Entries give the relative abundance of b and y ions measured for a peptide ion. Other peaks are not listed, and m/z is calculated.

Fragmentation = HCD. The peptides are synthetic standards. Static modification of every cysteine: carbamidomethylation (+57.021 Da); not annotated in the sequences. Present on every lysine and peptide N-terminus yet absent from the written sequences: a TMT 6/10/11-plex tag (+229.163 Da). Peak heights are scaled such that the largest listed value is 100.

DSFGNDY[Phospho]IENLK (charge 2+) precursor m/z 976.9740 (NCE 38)
345.197 98 b1
376.276 100 y1
432.229 46 b2
489.360 34 y2
579.298 27 b3
603.403 44 y3
636.319 17 b4
732.445 31 y4
750.362 19 b5
845.529 12 y5
865.389 61 b6
1088.559 12 y6
1108.419 14 b7
1203.586 4 y7
1221.503 7 b8
1350.545 6 b9
1374.650 5 y9
1464.588 8 b10
1577.672 4 b11
1608.751 3 y11

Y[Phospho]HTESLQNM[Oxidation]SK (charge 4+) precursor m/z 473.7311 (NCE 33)
188.642 2 y1^2+
305.633 16 b2^2+
305.675 4 y3^2+
356.157 5 b3^2+
376.276 98 y1
420.678 16 b4^2+
463.308 100 y2
464.194 47 b5^2+
473.908 25 y10^3+
520.736 36 b6^2+
584.766 83 b7^2+
610.259 7 b2
641.787 77 b8^2+
840.349 7 b4
927.381 4 b5

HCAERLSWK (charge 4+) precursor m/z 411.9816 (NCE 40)
184.118 32 b1^2+
264.134 15 b2^2+
295.152 10 b5^3+
299.652 6 b3^2+
364.173 5 b4^2+
367.229 70 b1
376.276 100 y1
442.224 23 b5^2+
459.790 14 y5^2+
524.311 21 y6^2+
527.260 6 b2
542.282 11 b7^2+
559.830 37 y7^2+
562.355 24 y2
598.297 4 b3
639.845 22 y8^2+
649.387 22 y3
727.339 5 b4
762.471 8 y4

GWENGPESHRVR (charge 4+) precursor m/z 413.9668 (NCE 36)
175.119 65 y1
215.648 3 y3^2+
274.187 19 y2
284.177 17 y4^2+
287.192 93 b1
294.163 23 y7^3+
313.170 1 y8^3+
327.693 71 y5^2+
392.215 52 y6^2+
430.288 5 y3
440.741 71 y7^2+
469.252 62 y8^2+
473.271 100 b2
526.273 30 y9^2+
567.347 4 y4
590.794 2 y10^2+
602.314 57 b3
654.379 7 y5
716.357 7 b4
773.378 2 b5
783.422 4 y6